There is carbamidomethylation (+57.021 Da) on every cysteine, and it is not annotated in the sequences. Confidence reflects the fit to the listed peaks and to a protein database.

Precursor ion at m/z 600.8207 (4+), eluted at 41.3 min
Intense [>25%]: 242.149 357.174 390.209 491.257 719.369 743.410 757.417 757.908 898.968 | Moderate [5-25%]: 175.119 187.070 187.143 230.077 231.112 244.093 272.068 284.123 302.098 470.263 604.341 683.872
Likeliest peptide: LLAERDQRPSISFPADLTSQR (90%)
Modifications: none | Theoretical neutral mass: 2399.2557 Da | Error: -0.8 ppm | Bond coverage: 6 of 20 | Source protein: Membrane fusion protein (MFP) family protein (rsaE, A0A0H3C6E1) | Species: Caulobacter vibrioides | Measured neutral mass: 2399.254 Da | Stretches of unproven order: L1-S12, F13-A15, S19-Q20
Fragment assignments: 175.119 = y1; 390.209 = y3; 491.257 = y4; 604.341 = y5; 719.369 = y6; 683.872 = b12²⁺; 898.968 = b16²⁺; 187.070 = internal AD; 244.093 = internal DQ; 284.123 = internal PAD

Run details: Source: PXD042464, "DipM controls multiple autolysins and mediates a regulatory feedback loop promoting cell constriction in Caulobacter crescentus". Derived from Caulobacter vibrioides. Recorded for this sample: strain: NA1000 derivative; material: cells; extract: anti-FLAG co-immunoprecipitation after formaldehyde crosslinking. The proteins had been digested by trypsin. Mass spectrometer Q Exactive Plus, fragmentation HCD.